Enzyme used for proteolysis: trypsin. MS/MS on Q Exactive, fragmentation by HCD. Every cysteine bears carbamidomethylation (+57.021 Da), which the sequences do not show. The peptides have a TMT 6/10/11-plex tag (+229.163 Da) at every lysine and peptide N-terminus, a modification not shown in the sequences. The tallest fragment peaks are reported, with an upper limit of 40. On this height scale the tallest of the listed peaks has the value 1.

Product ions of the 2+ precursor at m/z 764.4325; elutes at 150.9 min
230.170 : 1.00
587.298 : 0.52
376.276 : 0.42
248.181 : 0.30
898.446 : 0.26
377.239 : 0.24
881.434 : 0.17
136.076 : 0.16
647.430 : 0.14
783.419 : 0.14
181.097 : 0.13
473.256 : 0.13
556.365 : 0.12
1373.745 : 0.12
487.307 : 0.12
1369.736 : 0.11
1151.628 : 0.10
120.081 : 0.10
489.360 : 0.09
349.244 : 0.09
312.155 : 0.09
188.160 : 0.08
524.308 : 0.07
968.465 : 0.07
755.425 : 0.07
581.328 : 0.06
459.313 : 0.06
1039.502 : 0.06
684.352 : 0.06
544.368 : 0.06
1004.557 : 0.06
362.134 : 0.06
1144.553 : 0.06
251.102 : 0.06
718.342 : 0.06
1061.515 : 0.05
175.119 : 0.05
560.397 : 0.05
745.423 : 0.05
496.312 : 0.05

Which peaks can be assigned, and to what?
376.276 → y1
489.360 → y2
560.397 → y3
647.430 → y4
1004.557 → y8
1151.628 → y9
377.239 → b1
524.308 → b2
581.328 → b3
881.434 → b6
968.465 → b7
1039.502 → b8
745.423 → y5-17
349.244 → a1
496.312 → a2
755.425 → p-18^2
120.081 → immonium F
230.170 → tag ion

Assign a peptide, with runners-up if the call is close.
FFGANDSALK
Estimated confidence: confident, 99%

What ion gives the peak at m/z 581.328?
At m/z 581.328 the ion is b3, which denotes the first 3 residues (FFG), charge 1+.

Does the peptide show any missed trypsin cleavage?
None.